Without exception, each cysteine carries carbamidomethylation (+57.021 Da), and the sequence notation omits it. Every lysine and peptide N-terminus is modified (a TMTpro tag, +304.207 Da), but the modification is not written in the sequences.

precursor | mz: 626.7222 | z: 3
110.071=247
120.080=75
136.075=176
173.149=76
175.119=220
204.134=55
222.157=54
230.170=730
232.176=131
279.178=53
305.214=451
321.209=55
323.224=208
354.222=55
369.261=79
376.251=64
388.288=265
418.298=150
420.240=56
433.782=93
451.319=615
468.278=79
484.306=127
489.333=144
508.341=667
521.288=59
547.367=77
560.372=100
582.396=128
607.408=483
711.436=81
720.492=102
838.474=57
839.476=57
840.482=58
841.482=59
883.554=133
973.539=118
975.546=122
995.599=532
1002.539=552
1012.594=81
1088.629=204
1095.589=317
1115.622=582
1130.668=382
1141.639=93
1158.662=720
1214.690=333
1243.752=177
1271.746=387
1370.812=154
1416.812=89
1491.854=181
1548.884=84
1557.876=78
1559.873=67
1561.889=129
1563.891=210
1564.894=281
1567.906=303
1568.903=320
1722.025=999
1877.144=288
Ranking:
1. KEEYIVGK - 0.99
Mods: only the fixed ones
Molecular formula: C68[13C]21H147N13[15N]6O23
Precursor error: +0.2 ppm
Explained intensity: 38%
Bond coverage: 7 of 7
From protein: A-kinase anchor protein 1, mitochondrial (Akap1, O08715)
Residues: 248-255
Assignments: 1158.66 -> b4 | 508.34 -> y2 | 451.32 -> y1 | 995.60 -> b3 | 607.41 -> y3 | 305.21 -> tag ion | 1271.75 -> b5 | 1130.67 -> a4 | 1243.75 -> a5 | 136.08 -> immonium Y | 1370.81 -> b6 | 883.55 -> y5 | 720.49 -> y4 | 1141.64 -> y7 | 433.78 -> b2++ | 1012.59 -> y6 | 369.26 -> b1++

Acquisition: Biological source: Mus musculus. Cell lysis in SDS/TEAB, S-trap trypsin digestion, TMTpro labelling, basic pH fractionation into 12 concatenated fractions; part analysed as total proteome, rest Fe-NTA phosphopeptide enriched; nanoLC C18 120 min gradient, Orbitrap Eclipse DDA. Sample details: material: chondrocytes; extract: total protein (unenriched); fraction: 09. Protease used: trypsin.